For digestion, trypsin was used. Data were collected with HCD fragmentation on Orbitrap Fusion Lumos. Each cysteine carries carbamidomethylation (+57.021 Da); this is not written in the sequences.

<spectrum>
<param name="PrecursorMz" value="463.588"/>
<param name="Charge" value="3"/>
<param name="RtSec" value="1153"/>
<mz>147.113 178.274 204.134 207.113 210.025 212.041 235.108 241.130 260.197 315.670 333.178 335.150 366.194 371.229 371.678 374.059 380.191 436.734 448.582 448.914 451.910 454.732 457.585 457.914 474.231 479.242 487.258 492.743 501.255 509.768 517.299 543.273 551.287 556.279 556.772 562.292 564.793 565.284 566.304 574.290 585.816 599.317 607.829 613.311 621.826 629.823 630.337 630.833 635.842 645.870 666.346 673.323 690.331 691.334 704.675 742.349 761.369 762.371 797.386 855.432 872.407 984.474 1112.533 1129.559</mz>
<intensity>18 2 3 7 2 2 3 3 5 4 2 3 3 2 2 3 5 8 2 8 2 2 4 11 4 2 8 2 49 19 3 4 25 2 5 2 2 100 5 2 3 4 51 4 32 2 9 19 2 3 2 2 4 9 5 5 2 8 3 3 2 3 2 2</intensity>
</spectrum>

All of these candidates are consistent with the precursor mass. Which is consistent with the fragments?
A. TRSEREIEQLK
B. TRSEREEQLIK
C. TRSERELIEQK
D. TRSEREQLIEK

A fits best.

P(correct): 99%
Annotation: y1 147.11 | b2-17 241.13 | y2 260.20 | b5^2 315.67 | y3-17 371.23 | b6-17^2 371.68 | b6^2 380.19 | b7^2 436.73 | parent-18^3 457.59 | parent-17^3 457.91 | b4 474.23 | b8-17^2 492.74 | b8^2 501.26 | y4 517.30 | b9-18^2 556.28 | b9-17^2 556.77 | b9^2 565.28 | y9^2 566.30 | b5-17 613.31 | b10^2 621.83 | b5 630.34 | y10-17^2 635.84 | b6-17 742.35 | b7-17 855.43 | b8-17 984.47 | b9-17 1112.53 | b9 1129.56